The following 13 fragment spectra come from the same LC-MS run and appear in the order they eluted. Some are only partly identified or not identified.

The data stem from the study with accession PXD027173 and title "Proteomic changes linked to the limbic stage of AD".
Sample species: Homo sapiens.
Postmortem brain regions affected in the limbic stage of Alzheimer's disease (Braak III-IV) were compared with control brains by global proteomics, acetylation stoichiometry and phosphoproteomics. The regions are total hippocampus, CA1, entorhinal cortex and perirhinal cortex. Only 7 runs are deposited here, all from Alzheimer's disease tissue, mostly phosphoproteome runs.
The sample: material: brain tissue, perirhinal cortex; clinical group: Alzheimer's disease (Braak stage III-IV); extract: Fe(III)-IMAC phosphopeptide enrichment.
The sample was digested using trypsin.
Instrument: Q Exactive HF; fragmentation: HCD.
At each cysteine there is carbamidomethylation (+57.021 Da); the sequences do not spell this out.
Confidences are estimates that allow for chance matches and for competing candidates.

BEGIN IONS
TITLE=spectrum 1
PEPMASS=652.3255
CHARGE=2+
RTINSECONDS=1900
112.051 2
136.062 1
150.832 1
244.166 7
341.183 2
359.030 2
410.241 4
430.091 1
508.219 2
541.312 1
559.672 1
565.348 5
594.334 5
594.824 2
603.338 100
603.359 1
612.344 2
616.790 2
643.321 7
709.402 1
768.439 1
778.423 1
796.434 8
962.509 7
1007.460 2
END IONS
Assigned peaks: {"244.166": "y2 +PK", "508.219": "y4 +PS[Phospho]", "541.312": "b5", "709.402": "b7 +PA", "796.434": "b8 +S", "410.241": "y4-H3PO4", "778.423": "b8-H2O", "962.509": "b10-H3PO4", "768.439": "a8", "603.338": "precursor-H3PO4++", "643.321": "precursor-H2O++"}
Peptide: RLPSSPASPS[Phospho]PK - 90%
Modifications: phosphorylation on S10; Backbone bonds with an ion: 4 of 11; From protein: Band 4.1-like protein 1 (EPB41L1, Q9H4G0); Neutral mass: 1302.636 Da

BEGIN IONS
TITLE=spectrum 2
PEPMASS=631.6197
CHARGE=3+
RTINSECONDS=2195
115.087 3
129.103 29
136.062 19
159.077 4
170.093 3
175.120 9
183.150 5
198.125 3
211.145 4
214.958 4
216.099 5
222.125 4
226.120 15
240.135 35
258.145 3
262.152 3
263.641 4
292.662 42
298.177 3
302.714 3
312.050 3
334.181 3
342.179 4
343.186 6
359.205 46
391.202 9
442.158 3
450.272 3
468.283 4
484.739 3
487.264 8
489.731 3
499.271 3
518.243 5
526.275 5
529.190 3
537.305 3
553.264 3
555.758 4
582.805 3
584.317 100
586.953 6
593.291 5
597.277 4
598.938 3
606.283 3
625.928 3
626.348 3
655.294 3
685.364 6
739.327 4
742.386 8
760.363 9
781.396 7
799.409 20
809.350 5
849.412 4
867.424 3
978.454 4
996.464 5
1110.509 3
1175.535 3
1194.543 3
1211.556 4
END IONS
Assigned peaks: {"175.120": "y1 +R", "262.152": "y2 +S", "359.205": "y3 +P", "487.264": "y4 +Q", "584.317": "y5 +P", "292.662": "y5++", "685.364": "y6 +T", "343.186": "y6++", "742.386": "y7 +G", "799.409": "y8 +G", "258.145": "b2 +EK", "468.283": "b4 +PL", "626.348": "b6 +SA", "342.179": "y3-NH3", "334.181": "y6-H2O++", "781.396": "y8-H2O", "391.202": "y8-H2O++", "809.350": "y16-H2O++", "240.135": "b2-H2O", "450.272": "b4-H2O", "537.305": "b5-H2O", "867.424": "b9-H3PO4", "996.464": "b10-H3PO4", "1110.509": "b12-H3PO4", "555.758": "b12-H3PO4++", "1211.556": "b13-H3PO4", "606.283": "b13-H3PO4++", "159.077": "internal SA", "183.150": "internal PL-CO", "198.125": "internal PQ-CO", "211.145": "internal PL", "216.099": "internal GGT", "226.120": "internal PQ", "298.177": "internal PLS"}
Peptide: EKPLSAS[Phospho]DGEGGTPQPSR - 85% or EKPLS[Phospho]ASDGEGGTPQPSR - 10%
Modifications: phosphorylation on S7; Backbone bonds with an ion: 11 of 17; From protein: Protein bassoon (BSN, Q9UPA5); Neutral mass: 1891.837 Da

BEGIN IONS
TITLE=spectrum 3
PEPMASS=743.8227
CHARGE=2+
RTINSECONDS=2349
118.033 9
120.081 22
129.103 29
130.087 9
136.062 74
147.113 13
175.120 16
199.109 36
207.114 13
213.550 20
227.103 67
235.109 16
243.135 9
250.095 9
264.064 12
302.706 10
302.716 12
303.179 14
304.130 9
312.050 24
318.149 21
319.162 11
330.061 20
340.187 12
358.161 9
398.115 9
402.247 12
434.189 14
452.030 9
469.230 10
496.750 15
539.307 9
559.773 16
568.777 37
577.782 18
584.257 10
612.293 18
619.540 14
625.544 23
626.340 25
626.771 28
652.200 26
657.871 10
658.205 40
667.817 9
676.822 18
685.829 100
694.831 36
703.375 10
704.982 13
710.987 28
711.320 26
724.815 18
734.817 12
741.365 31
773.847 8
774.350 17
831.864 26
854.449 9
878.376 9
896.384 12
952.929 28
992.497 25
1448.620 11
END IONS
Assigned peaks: {"175.120": "y1 +R", "303.179": "y2 +Q", "402.247": "y3 +V", "539.307": "y4 +H", "626.340": "y5 +S", "741.365": "y6 +D", "854.449": "y7 +I", "626.771": "y11++", "235.109": "b2 +FS", "577.782": "y11-H3PO4++", "304.130": "b3-H2O", "207.114": "a2", "694.831": "precursor-H3PO4++", "734.817": "precursor-H2O++", "120.081": "imm. F"}
Peptide: FSSGSS[Phospho]IDSHVQR - 40% or FSS[Phospho]GSSIDSHVQR - 35% or FSSGS[Phospho]SIDSHVQR - 20%
From protein: Small G protein signaling modulator 2 (SGSM2, O43147); Neutral mass: 1485.631 Da

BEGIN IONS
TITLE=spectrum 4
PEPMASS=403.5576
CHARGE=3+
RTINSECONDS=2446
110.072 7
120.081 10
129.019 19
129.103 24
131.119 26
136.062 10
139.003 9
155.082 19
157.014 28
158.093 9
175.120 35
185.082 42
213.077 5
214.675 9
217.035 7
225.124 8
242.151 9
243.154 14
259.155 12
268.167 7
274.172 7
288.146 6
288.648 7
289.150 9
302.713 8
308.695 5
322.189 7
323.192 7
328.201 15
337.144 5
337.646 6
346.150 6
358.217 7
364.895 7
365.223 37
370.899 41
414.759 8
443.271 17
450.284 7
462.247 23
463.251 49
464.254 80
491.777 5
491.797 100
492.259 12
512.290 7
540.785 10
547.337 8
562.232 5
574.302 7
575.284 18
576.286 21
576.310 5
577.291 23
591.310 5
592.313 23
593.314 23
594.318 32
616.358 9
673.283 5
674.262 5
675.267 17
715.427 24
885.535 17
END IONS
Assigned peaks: {"175.120": "y1 +R", "450.284": "y3 +FK", "547.337": "y4 +P", "274.172": "y4++", "492.259": "y8++", "540.785": "y9++ +P", "158.093": "y1-NH3", "616.358": "y5-H3PO4", "715.427": "y6-H3PO4", "358.217": "y6-H3PO4++", "414.759": "y7-H3PO4++", "885.535": "y8-H3PO4", "443.271": "y8-H3PO4++", "491.797": "y9-H3PO4++", "370.899": "precursor-H3PO4+++", "268.167": "internal PGI", "120.081": "imm. F"}
Peptide: KPGIVS[Phospho]PFKR - 99%
Modifications: phosphorylation on S6; Backbone bonds with an ion: 5 of 9; From protein: Cerebral cavernous malformations 2 protein (CCM2, Q9BSQ5); Neutral mass: 1207.651 Da

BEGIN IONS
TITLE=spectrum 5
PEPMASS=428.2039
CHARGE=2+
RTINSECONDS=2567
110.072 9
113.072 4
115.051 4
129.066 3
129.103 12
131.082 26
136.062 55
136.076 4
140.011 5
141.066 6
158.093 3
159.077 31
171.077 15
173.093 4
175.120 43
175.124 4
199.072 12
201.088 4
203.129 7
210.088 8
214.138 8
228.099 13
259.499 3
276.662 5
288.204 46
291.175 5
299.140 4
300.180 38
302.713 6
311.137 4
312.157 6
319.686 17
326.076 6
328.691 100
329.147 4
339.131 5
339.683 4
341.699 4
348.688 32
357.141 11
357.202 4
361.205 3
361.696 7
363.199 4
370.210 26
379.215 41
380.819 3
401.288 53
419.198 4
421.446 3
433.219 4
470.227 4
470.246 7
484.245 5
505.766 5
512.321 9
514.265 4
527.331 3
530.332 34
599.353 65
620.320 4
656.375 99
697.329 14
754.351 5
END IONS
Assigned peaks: {"175.120": "y1 +R", "288.204": "y2 +I", "401.288": "y3 +I", "530.332": "y4 +E", "697.329": "y5 +S[Phospho]", "754.351": "y6 +G", "159.077": "b2 +TG", "326.076": "b3 +S[Phospho]", "158.093": "y1-NH3", "512.321": "y4-H2O", "599.353": "y5-H3PO4", "300.180": "y5-H3PO4++", "656.375": "y6-H3PO4", "328.691": "y6-H3PO4++", "141.066": "b2-H2O", "228.099": "b3-H3PO4", "357.141": "b4-H3PO4", "470.227": "b5-H3PO4", "131.082": "a2", "379.215": "precursor-H3PO4++", "419.198": "precursor-H2O++"}
Peptide: TGS[Phospho]EIIR - 99%
Modifications: phosphorylation on S3; Backbone bonds with an ion: 6 of 6; From protein: Synaptotagmin-like protein 4 (SYTL4, Q96C24); Neutral mass: 854.393 Da

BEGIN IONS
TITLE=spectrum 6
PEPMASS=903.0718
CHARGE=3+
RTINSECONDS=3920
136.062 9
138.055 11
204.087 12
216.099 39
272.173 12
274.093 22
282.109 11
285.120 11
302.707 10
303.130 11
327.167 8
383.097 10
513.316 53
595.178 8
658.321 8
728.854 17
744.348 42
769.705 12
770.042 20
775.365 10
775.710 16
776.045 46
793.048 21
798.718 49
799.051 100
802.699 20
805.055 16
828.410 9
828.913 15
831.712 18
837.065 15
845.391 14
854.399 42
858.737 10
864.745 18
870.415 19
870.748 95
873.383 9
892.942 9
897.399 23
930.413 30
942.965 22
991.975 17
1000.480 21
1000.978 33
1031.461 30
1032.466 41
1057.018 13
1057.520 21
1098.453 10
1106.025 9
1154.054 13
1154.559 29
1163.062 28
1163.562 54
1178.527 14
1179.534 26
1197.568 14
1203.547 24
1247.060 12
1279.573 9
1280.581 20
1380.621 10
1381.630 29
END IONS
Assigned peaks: {"513.316": "y4", "828.410": "y15++", "942.965": "y17++ +TQ", "1000.480": "y18++ +D", "1057.018": "y19++ +L", "1163.062": "y21++ +PD", "775.710": "y21+++", "216.099": "b2 +TN", "383.097": "b3 +S[Phospho]", "595.178": "b5 +PD", "1106.025": "y20-NH3++", "1154.054": "y21-H2O++", "1197.568": "y22-H3PO4++", "285.120": "b3-H3PO4", "870.415": "precursor-H3PO4+++", "897.399": "precursor-NH3+++", "828.913": "y15++ M+1", "1000.978": "y18++ M+1", "1057.520": "y19++ M+1", "1154.559": "y21-H2O++ M+1", "1163.562": "y21++ M+1"}
Peptide: TNS[Phospho]PDLDTQSLSHSSGTDRDPLQR - 90%
Modifications: phosphorylation on S3; Backbone bonds with an ion: 7 of 23; From protein: Actin-binding LIM protein 2 (ABLIM2, Q6H8Q1); Neutral mass: 2706.194 Da

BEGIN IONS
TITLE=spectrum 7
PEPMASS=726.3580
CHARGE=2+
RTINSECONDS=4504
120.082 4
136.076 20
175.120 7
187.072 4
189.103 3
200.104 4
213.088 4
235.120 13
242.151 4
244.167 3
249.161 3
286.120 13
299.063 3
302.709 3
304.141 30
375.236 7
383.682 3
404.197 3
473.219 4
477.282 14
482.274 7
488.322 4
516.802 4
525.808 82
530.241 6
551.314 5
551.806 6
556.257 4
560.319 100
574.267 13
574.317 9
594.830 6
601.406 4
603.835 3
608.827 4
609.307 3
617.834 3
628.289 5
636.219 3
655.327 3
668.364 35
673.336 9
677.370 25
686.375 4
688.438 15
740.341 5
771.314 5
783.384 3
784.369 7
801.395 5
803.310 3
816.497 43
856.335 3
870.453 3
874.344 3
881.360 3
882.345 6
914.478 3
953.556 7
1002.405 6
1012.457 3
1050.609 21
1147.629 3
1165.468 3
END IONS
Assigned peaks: {"175.120": "y1 +R", "375.236": "y3 +SI", "488.322": "y4 +L", "601.406": "y5 +L", "688.438": "y6 +S", "816.497": "y7 +Q", "953.556": "y8 +H", "477.282": "y8++", "1050.609": "y9 +P", "525.808": "y9++", "609.307": "y10++ +S[Phospho]", "636.219": "b5", "516.802": "y9-H2O++", "560.319": "y10-H3PO4++", "603.835": "y11-H3PO4++", "530.241": "b9-H2O++", "677.370": "precursor-H3PO4++", "235.120": "internal PH", "120.082": "imm. F"}
Peptide: FSS[Phospho]PHQSLLSIR - 99%
Modifications: phosphorylation on S3; Backbone bonds with an ion: 9 of 11; From protein: Sodium channel protein type 2 subunit alpha (SCN2A, Q99250); Neutral mass: 1450.701 Da

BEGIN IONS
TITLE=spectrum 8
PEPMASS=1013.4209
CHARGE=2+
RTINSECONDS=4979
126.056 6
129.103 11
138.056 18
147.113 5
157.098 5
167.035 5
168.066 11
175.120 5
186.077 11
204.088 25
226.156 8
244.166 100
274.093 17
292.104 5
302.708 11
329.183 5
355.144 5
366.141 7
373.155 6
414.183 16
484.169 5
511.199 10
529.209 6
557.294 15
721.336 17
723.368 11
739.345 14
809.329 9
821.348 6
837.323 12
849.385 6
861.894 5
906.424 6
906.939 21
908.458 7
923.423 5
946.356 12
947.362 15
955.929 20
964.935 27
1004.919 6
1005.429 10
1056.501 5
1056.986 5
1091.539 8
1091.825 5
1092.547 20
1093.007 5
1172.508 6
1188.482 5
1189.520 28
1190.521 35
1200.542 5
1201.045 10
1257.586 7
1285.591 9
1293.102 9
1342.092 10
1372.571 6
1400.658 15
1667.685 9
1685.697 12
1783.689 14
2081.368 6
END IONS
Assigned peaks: {"147.113": "y1 +K", "244.166": "y2 +P", "557.294": "y5 +PTD", "821.348": "y7 +PS[Phospho]", "1005.429": "y9 +PS", "1189.520": "y11 +PS", "373.155": "b4", "837.323": "b8", "129.103": "y1-H2O", "226.156": "y2-H2O", "723.368": "y7-H3PO4", "1091.539": "y11-H3PO4", "355.144": "b4-H2O", "529.209": "b6-H3PO4", "739.345": "b8-H3PO4", "923.423": "b10-H3PO4", "809.329": "a8", "1190.521": "y11 M+1"}
Peptide: MGPSSS[Phospho]PIPSPSPS[Phospho]PTDPK - 70% or MGPSS[Phospho]SPIPSPSPS[Phospho]PTDPK - 15%
From protein: Protein kinase C gamma type (PRKCG, P05129); Neutral mass: 2024.827 Da

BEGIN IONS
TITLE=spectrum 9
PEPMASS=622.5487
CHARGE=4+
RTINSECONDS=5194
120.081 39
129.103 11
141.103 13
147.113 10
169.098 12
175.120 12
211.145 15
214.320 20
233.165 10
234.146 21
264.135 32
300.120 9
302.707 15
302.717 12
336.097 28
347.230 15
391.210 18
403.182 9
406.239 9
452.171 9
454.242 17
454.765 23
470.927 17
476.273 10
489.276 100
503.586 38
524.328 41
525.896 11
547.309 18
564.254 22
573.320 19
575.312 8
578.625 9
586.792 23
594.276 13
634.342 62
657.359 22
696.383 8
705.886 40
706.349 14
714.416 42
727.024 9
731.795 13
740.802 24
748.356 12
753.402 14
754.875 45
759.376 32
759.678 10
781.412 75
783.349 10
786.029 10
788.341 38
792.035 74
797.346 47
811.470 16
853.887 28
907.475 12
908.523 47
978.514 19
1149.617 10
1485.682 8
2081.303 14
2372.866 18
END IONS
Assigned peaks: {"147.113": "y1 +K", "234.146": "y2 +S", "347.230": "y3 +L", "476.273": "y4 +E", "547.309": "y5 +A", "634.342": "y6 +S", "781.412": "y7 +F", "391.210": "y7++", "1149.617": "y11", "575.312": "y11++", "759.678": "y20+++", "792.035": "y21+++ +P", "594.276": "y21++++", "211.145": "b2 +LP", "797.346": "b14++", "853.887": "b15++ +I", "129.103": "y1-H2O", "748.356": "b14-H3PO4++", "788.341": "b14-H2O++", "300.120": "internal PSD", "120.081": "imm. F"}
Peptide: LPSDTEKEDRS[Phospho]PSAIFSAELSK - 55% or LPS[Phospho]DTEKEDRSPSAIFSAELSK - 30% or LPSDT[Phospho]EKEDRSPSAIFSAELSK - 15%
From protein: Reticulon-4 (RTN4, Q9NQC3); Neutral mass: 2486.166 Da

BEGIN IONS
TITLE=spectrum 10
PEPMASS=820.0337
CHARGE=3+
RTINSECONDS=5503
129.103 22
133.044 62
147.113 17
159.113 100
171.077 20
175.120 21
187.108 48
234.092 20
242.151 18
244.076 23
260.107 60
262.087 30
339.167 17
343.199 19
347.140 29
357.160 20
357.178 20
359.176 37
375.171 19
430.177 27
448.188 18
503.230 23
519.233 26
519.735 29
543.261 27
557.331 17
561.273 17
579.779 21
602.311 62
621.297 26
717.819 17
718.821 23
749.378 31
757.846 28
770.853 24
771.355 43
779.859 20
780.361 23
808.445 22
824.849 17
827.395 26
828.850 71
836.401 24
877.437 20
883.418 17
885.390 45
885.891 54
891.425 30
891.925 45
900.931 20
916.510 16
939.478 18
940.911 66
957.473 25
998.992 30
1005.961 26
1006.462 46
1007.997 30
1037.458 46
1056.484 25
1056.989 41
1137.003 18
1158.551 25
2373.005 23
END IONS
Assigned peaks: {"175.120": "y1 +R", "602.311": "y5", "749.378": "y6 +F", "877.437": "y7 +Q", "1158.551": "y10 +GSH", "579.779": "y10++", "828.850": "y14++", "885.390": "y15++ +I", "1005.961": "y17++ +LQ", "1056.484": "y18++ +T", "187.108": "b2 +SV", "347.140": "b3 +C", "448.188": "b4 +T", "561.273": "b5 +L", "621.297": "y11-H3PO4++", "779.859": "y14-H3PO4++", "836.401": "y15-H3PO4++", "940.911": "y16-NH3++", "430.177": "b4-H2O", "543.261": "b5-H2O", "159.113": "a2", "343.199": "internal TLQ", "357.160": "internal CTL-H2O", "375.171": "internal CTL", "503.230": "internal CTLQ", "133.044": "imm. C(cam)", "780.361": "y14-H3PO4++ M+1", "885.891": "y15++ M+1", "1006.462": "y17++ M+1", "1056.989": "y18++ M+1"}
Peptide: SVCTLQITDTT[Phospho]GSHQFPAMQR - 80% or SVCTLQIT[Phospho]DTTGSHQFPAMQR - 10% or SVCTLQITDT[Phospho]TGSHQFPAMQR - 5%
From protein: GTP-binding protein Di-Ras1 (DIRAS1, O95057); Neutral mass: 2457.079 Da

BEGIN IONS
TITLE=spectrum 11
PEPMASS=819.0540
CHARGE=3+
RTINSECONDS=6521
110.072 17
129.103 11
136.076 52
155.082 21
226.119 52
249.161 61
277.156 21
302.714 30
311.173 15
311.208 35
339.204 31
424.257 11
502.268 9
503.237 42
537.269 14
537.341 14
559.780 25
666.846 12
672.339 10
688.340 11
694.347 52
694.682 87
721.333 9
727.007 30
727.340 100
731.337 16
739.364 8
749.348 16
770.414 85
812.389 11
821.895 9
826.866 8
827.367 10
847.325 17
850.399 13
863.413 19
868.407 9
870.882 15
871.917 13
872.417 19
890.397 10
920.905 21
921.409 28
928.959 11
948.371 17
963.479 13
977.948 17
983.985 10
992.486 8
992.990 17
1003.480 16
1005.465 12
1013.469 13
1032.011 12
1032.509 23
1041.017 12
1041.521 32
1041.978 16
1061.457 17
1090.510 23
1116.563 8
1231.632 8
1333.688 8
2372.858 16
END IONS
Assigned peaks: {"847.325": "y7", "948.371": "y8 +T", "1061.457": "y9 +L", "826.866": "y14++", "920.905": "y16++ +TS", "727.007": "y20+++", "277.156": "b2 +YL", "502.268": "b5 +PGA", "129.103": "y1-H2O", "537.269": "y5-H3PO4", "749.348": "y7-H3PO4", "850.399": "y8-H3PO4", "963.479": "y9-H3PO4", "871.917": "y16-H3PO4++", "992.486": "y19-H3PO4++", "1041.017": "y20-H3PO4++", "249.161": "a2", "226.119": "internal PGA", "339.204": "internal LPGA", "110.072": "imm. H", "136.076": "imm. Y", "827.367": "y14++ M+1", "872.417": "y16-H3PO4++ M+1", "921.409": "y16++ M+1", "992.990": "y19-H3PO4++ M+1"}
Peptide: YLPGAITSPDEHILTPDSSFS[Phospho]K - 35% or YLPGAITSPDEHILTPDSS[Phospho]FSK - 30% or YLPGAITSPDEHILTPDS[Phospho]SFSK - 25%
From protein: Microtubule-associated protein 1A (MAP1A, P78559); Neutral mass: 2454.140 Da

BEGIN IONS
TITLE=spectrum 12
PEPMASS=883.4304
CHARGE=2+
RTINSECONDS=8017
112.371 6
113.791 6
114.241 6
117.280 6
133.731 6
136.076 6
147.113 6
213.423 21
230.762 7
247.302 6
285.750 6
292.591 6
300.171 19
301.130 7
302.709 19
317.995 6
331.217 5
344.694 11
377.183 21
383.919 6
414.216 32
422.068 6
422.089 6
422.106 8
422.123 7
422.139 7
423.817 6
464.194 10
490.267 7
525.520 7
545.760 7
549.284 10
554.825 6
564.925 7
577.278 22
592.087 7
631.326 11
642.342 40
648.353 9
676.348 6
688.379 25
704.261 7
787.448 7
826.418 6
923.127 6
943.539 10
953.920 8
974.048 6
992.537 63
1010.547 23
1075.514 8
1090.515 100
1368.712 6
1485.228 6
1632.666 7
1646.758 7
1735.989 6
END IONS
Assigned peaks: {"642.342": "y5", "1090.515": "y9", "545.760": "y9++", "300.171": "b2 +LW", "414.216": "b3 +N", "577.278": "b4 +Y", "676.348": "b5 +V", "992.537": "y9-H3PO4", "1368.712": "y12-H3PO4", "549.284": "a4", "648.353": "a5", "301.130": "internal WN", "377.183": "internal NYV", "464.194": "internal WNY", "136.076": "imm. Y"}
Peptide: LWNYVPGLT[Phospho]PCLPR - 90%
Modifications: phosphorylation on T9; Backbone bonds with an ion: 5 of 13; From protein: Kinesin-like protein KIF21B (KIF21B, O75037); Neutral mass: 1764.846 Da

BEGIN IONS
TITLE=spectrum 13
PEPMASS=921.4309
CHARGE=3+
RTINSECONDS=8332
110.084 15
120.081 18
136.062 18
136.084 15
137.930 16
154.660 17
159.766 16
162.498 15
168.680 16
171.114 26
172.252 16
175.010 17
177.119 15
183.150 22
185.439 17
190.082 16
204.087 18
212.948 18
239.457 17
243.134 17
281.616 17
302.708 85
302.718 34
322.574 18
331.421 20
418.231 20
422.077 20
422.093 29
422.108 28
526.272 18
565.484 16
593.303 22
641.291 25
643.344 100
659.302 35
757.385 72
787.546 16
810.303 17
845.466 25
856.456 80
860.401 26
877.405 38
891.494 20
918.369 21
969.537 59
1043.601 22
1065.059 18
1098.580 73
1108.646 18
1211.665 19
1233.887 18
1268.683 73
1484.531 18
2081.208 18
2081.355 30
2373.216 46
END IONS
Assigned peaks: {"418.231": "y4", "643.344": "y6 +PQ", "757.385": "y7 +N", "856.456": "y8 +V", "969.537": "y9 +I", "1098.580": "y10 +E", "1211.665": "y11 +L", "1268.683": "y12 +G", "845.466": "y16-H3PO4++", "659.302": "b8-H3PO4", "810.303": "b9-H2O", "877.405": "b10-H3PO4", "171.114": "internal VA", "243.134": "internal LE", "120.081": "imm. F"}
Peptide: S[Phospho]SGTASSVAFT[Phospho]PLQGLEIVNPQAAEK - 30% or SSGTAS[Phospho]SVAFT[Phospho]PLQGLEIVNPQAAEK - 20% or SS[Phospho]GTASSVAFT[Phospho]PLQGLEIVNPQAAEK - 15% or SSGTASS[Phospho]VAFT[Phospho]PLQGLEIVNPQAAEK - 10%
Neutral mass: 2761.271 Da